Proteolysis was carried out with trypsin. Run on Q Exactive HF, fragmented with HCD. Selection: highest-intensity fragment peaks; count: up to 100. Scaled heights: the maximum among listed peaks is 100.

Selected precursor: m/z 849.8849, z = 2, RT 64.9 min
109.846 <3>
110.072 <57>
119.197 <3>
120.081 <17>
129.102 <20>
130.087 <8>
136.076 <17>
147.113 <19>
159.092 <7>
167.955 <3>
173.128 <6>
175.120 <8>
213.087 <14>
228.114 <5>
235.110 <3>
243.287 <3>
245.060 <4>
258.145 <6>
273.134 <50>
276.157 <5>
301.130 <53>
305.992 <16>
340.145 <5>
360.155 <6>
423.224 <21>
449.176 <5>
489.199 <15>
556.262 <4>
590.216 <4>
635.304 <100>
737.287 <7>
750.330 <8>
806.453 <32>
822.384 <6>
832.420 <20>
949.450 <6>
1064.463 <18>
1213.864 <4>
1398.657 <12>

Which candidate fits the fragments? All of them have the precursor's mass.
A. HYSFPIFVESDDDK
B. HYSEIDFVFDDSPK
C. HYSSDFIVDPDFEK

Answer: C, HYSSDFIVDPDFEK. Count of matched b and y ions: 3 for A, 3 for B and 11 for C.

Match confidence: 99%
Fragment ions:
m/z 110.072: immonium H
m/z 120.081: immonium F
m/z 129.102: y1-H2O
m/z 130.087: y1-NH3
m/z 136.076: immonium Y
m/z 147.113: y1
m/z 213.087: int DP
m/z 258.145: y2-H2O
m/z 273.134: a2
m/z 276.157: y2
m/z 301.130: b2
m/z 360.155: int PDF
m/z 423.224: y3
m/z 489.199: int PDFE
m/z 590.216: b5
m/z 635.304: y5
m/z 737.287: b6
m/z 750.330: y6
m/z 949.450: b8
m/z 1064.463: b9
m/z 1398.657: y12